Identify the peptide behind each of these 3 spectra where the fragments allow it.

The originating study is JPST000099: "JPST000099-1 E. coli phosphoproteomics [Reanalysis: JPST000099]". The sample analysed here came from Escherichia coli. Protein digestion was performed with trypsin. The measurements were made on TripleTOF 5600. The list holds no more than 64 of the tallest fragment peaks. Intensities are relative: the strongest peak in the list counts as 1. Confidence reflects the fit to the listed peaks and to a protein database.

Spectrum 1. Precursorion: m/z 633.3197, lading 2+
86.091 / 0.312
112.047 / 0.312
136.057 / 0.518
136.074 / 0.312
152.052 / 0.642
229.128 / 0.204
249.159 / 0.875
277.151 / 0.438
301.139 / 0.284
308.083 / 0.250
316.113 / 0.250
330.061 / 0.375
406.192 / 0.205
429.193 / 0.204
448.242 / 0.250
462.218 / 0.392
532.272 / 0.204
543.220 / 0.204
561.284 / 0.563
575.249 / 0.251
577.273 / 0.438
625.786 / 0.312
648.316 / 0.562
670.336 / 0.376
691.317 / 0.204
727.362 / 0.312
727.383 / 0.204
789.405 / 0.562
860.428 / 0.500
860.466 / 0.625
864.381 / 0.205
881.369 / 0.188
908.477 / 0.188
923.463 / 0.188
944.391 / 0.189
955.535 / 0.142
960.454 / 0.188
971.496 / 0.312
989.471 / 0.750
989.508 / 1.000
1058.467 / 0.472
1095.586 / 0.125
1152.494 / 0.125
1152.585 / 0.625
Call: LYEADLVDEAK, almost certain, 99%
Peaks accounted for: [(462.218, "y4"), (561.284, "y5"), (789.405, "y7"), (860.428, "y8"), (989.471, "y9"), (277.151, "b2"), (406.192, "b3"), (249.159, "a2"), (316.113, "int(EAD)"), (429.193, "int(EADL)"), (136.074, "Y immonium")]

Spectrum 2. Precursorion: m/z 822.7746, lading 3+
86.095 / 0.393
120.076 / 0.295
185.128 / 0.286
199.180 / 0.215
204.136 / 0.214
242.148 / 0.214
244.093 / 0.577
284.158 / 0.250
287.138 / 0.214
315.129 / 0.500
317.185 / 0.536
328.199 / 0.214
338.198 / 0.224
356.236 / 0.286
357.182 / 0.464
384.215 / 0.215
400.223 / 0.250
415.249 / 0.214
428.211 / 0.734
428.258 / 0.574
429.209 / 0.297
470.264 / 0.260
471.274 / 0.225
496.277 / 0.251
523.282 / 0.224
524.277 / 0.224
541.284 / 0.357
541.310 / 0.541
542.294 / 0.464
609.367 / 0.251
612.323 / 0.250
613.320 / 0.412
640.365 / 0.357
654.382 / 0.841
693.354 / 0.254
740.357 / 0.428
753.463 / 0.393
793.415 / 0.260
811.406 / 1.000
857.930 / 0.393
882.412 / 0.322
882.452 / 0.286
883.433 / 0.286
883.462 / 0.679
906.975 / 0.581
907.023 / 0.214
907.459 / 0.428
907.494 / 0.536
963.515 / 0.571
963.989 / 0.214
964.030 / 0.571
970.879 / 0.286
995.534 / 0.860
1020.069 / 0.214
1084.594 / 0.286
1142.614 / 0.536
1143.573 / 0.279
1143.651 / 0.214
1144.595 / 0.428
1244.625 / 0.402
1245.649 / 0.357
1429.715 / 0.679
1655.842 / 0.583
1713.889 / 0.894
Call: IADQLIVGGGIAN(deam)TFIAAQGHDVGK, more likely than not, 80%; or something unlisted, less likely, 20%
Peaks accounted for: [(204.136, "y2"), (612.323, "y6"), (740.357, "y7"), (811.406, "y8"), (882.452, "y9"), (995.534, "y10"), (1142.614, "y11"), (1429.715, "y14"), (1713.889, "y18"), (906.975, "y19++"), (963.515, "y20++"), (1020.069, "y21++"), (185.128, "b2"), (428.211, "b4"), (541.310, "b5"), (654.382, "b6"), (753.463, "b7"), (400.223, "y4-H2O"), (793.415, "y8-H2O"), (613.320, "y12-H2O++"), (523.282, "b5-H2O"), (524.277, "b5-NH3"), (907.494, "b10-NH3"), (244.093, "int(DQ)"), (357.182, "int(DQL)"), (470.264, "int(DQLI)"), (86.095, "L/I immonium")]

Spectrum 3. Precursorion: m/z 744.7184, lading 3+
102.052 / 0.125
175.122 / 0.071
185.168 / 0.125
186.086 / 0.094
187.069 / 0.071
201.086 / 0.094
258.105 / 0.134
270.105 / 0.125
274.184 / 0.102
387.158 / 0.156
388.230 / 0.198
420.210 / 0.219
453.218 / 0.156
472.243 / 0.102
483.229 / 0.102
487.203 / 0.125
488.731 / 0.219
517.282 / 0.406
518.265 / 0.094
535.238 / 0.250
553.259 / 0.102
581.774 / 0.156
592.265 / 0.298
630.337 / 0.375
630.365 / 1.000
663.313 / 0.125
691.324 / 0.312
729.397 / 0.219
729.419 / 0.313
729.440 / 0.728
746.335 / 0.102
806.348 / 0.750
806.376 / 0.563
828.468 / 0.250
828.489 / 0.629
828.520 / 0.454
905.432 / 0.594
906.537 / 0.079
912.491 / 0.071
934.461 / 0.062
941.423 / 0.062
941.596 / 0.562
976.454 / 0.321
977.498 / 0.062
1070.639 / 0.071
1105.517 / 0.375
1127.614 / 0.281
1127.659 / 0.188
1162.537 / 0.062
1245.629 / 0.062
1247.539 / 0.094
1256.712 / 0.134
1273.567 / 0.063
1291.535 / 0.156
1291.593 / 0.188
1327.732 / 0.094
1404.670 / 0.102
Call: (me2)-DYLDGVDVAEGELVVLENVR, highly likely, 90%
Peaks accounted for: [(175.122, "y1"), (274.184, "y2"), (388.230, "y3"), (517.282, "y4"), (630.365, "y5"), (729.419, "y6"), (828.489, "y7"), (941.596, "y8"), (1070.639, "y9"), (1127.659, "y10"), (1256.712, "y11"), (1327.732, "y12"), (420.210, "b3"), (535.238, "b4"), (592.265, "b5"), (691.324, "b6"), (806.348, "b7"), (905.432, "b8"), (976.454, "b9"), (1105.517, "b10"), (1162.537, "b11"), (1291.593, "b12"), (1404.670, "b13"), (1273.567, "b12-H2O")]